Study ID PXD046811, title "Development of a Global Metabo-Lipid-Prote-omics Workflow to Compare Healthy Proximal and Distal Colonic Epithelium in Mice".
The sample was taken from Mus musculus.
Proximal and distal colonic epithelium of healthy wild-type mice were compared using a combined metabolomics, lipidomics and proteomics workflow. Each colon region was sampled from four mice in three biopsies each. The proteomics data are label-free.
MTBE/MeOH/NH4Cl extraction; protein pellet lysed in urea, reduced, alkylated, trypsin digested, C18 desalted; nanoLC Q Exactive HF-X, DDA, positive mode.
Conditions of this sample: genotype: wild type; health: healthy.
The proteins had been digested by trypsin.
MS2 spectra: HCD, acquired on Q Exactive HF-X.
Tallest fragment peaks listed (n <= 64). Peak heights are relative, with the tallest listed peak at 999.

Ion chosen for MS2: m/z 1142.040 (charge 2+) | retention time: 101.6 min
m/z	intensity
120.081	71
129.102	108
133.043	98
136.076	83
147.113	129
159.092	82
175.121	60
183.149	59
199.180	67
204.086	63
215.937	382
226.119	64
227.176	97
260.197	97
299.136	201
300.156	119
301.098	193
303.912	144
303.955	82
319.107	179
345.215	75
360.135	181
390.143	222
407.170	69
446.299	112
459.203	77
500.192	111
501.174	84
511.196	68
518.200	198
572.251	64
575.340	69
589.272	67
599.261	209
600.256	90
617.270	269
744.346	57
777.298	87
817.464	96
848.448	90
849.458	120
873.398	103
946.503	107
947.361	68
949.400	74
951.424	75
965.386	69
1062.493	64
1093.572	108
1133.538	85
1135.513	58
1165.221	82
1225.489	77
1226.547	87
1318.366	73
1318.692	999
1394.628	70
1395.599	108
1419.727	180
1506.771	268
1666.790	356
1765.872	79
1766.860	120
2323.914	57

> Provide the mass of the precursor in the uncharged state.
By the relation M = (m/z − 1.00728) × 2, M is 2282.065 Da.

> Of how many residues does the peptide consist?
Length: 20 residues.

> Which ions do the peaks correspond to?
y1 +K (147.113); y2 +L (260.197); y4 +SV (446.299); y5 +E (575.340); y7 +EL (817.464); y8 +E (946.503); y9 +F (1093.572); y11 +PQ (1318.692); y12 +T (1419.727); y13 +S (1506.771); y14 +C[+57.0215] (1666.790); y15 +V (1765.872); b3 +GTC[+57.0215] (319.107); b4 +A (390.143); b5 +Q (518.200); b6 +V (617.270); b7 +C[+57.0215] (777.298); b9 +ST (965.386); y1-H2O (129.102); b3-H2O (301.098); b5-H2O (500.192); b5-NH3 (501.174); b6-H2O (599.261); b6-NH3 (600.256); b9-H2O (947.361); a6 (589.272); precursor-NH3 2+ (1133.538); internal PQ (226.119); internal C[+57.0215]AQ (360.135); internal C[+57.0215]AQV (459.203); Imm-F (120.081); Imm-C(cam) (133.043)

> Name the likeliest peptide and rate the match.
#1 GTC[+57.0215]AQVC[+57.0215]STPQFEELESVLK, almost certain, 99%